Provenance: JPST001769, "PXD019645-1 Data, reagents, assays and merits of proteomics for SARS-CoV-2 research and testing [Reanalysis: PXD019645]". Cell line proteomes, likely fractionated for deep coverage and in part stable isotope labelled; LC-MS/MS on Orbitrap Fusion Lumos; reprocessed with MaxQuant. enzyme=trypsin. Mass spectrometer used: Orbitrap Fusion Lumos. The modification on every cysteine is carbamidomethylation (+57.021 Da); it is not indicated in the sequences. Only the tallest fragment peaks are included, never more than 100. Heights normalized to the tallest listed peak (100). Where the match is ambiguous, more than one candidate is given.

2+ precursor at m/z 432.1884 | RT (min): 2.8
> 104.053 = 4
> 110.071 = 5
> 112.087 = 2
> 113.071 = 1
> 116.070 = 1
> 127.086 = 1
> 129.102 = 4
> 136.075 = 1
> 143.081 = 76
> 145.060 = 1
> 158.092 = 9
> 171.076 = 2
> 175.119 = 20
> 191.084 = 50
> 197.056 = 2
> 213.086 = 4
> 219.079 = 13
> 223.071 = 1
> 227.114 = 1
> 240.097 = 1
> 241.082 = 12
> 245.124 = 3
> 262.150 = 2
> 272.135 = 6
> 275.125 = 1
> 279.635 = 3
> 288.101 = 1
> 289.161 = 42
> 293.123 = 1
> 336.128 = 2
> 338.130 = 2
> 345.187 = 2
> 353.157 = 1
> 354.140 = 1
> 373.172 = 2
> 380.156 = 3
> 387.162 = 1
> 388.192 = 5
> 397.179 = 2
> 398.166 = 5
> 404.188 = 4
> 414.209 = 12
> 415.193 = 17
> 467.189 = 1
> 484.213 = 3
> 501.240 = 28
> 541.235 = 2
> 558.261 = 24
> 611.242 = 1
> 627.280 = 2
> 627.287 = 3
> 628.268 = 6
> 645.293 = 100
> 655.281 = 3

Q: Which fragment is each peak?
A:
y1 +R: 175.119
y2 +N: 289.161
y3 +D: 404.188
y4 +P: 501.240
y5 +G: 558.261
y5(2+): 279.635
y6 +S: 645.293
b2 +SM: 219.079
y1-NH3: 158.092
y2-NH3: 272.135
y3-NH3: 387.162
y4-NH3: 484.213
y5-NH3: 541.235
y6-H2O: 627.287
y6-NH3: 628.268
y7-NH3(2+): 380.156
b3-H2O: 288.101
a2: 191.084
SG internal: 145.060
PD internal: 213.086
imm. M: 104.053
imm. R-NH3: 112.087

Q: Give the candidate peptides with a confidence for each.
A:
  SMSGPDNR - 99%

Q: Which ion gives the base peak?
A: m/z 645.293 represents y6, namely the last 6 residues (SGPDNR), charge 1+.

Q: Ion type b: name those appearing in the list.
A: b2.

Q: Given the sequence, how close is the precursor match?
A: The error is +2.2 ppm relative to the theoretical m/z of 432.1874.

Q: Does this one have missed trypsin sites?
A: The peptide contains none.